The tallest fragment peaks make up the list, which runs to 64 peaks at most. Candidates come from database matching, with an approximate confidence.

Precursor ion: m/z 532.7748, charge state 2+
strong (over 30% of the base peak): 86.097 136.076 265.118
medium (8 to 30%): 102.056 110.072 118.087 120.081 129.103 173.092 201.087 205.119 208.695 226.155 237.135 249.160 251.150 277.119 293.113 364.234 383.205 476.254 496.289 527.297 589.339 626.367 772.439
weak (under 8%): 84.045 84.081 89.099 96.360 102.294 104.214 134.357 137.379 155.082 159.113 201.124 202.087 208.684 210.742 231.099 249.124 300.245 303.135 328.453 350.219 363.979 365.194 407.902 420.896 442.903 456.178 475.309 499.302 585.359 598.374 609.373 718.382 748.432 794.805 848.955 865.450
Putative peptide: YEYLLHVGA, 99%
PTMs: none
Chemical formula: C51H73N11O14
Calculated mass: 1063.5338 Da
Backbone bonds with an ion: 4 of 8
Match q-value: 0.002
Residues whose order the peaks leave open: Y1-E2, H6-A9
Annotation: 383.205 = y4+; 496.289 = y5+; 609.373 = y6+; 772.439 = y7+; 293.113 = b2+; 456.178 = b3+; 365.194 = y4-H2O+; 265.118 = a2+; 237.135 = internal-HV; 251.150 = internal-LH; 350.219 = internal-LHV; 364.234 = internal-LLH; 527.297 = internal-YLLH; 84.045 = E-H2O immonium; 86.097 = L/I immonium; 102.056 = E immonium; 110.072 = H immonium; 136.076 = Y immonium

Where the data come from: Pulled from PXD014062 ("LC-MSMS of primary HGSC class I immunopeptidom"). Sample: Homo sapiens. Recorded for this sample: material: ovarian tumor tissue; clinical group: high-grade serous ovarian carcinoma; extract: MHC class I immunoprecipitated peptides (W6/32). The peptides went into the measurement without being digested by a protease. Analysis was carried out on Q Exactive HF.